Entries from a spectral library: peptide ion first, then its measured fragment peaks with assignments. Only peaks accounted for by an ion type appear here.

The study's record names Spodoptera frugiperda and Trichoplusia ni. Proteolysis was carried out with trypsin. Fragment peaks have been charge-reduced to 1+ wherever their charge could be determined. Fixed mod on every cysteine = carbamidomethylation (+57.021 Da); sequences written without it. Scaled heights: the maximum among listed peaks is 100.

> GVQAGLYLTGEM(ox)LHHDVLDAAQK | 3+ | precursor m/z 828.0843
(110.072 37) <H immonium>
(129.102 100) <a2>
(136.076 60) <Y immonium>
(147.113 29) <y1>
(157.097 40) <b2>
(200.103 23) <int(QA)>
(257.162 20) <a3>
(258.145 31) <y2-NH3>
(275.170 22) <y2>
(285.156 60) <b3>
(346.206 22) <y3>
(417.249 42) <y4>
(532.276 18) <y5>
(996.513 27) <y9>
(1616.804 17) <y15-CH4SO>
(1680.806 32) <y15>
(1729.888 16) <y16-CH4SO>
(1793.883 21) <y16>
(1892.947 26) <y17-CH4SO>
(1956.962 22) <y17>
Estimated probability: 99%

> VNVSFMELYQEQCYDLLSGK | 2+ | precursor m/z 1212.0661
(120.081 37) <F immonium>
(129.102 27) <y1-H2O>
(136.076 20) <Y immonium>
(147.113 23) <y1>
(186.123 21) <a2>
(204.134 28) <y2>
(214.118 100) <b2>
(235.107 15) <int(SF)>
(261.090 17) <int(ME)>
(291.165 73) <y3>
(313.186 18) <b3>
(374.173 12) <int(MEL)>
(382.208 12) <b4-H2O>
(404.250 32) <y4>
(439.127 17) <int(CYD)>
(517.334 26) <y5>
(632.361 20) <y6>
(795.428 13) <y7>
(955.453 24) <y8>
(1066.488 16) <b9-NH3>
(1083.523 14) <b9>
(1194.551 15) <b10-NH3>
(1323.595 15) <b11-NH3>
(1340.614 13) <b11>
(1503.677 27) <y12>
Estimated probability: 99%

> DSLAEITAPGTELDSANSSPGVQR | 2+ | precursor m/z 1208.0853
(175.119 4) <y1>
(201.087 8) <int(AE)>
(215.139 3) <int(IT)>
(298.140 14) <b3-H2O>
(303.177 4) <y2>
(314.171 8) <int(LAE)>
(316.150 12) <b3>
(369.177 3) <b4-H2O>
(387.188 12) <b4>
(401.203 5) <int(SLAE)>
(488.236 4) <a5>
(498.215 6) <b5-H2O>
(516.230 17) <b5>
(556.320 19) <y5>
(613.283 4) <int(PGTELD)>
(629.315 4) <b6>
(643.354 5) <y6>
(712.349 4) <b7-H2O>
(730.377 7) <y7>
(783.388 4) <b8-H2O>
(844.427 5) <y8>
(915.465 4) <y9>
(1002.496 24) <y10>
(1117.525 7) <y11>
(1230.605 7) <y12>
(1517.721 6) <y15>
(1596.763 13) <y16-H2O>
(1614.771 100) <y16>
(1786.858 17) <y18>
(1899.950 4) <y19>
Estimated probability: 99%

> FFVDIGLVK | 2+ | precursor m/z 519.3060
(120.081 100) <F immonium>
(129.102 3) <y1-H2O>
(130.086 2) <y1-NH3>
(147.113 4) <y1>
(171.113 2) <int(IG)>
(201.123 1) <int(DI-CO)>
(229.118 1) <int(DI)>
(246.181 6) <y2>
(267.149 28) <a2>
(270.181 1) <int(GLV)>
(284.197 3) <int(IGL)>
(286.140 6) <int(DIG)>
(295.144 6) <b2>
(359.265 1) <y3>
(385.208 5) <int(VDIG)>
(399.224 5) <int(DIGL)>
(416.286 5) <y4>
(529.371 7) <y5>
(644.398 6) <y6>
(743.466 9) <y7>
(890.534 2) <y8>
Estimated probability: 99%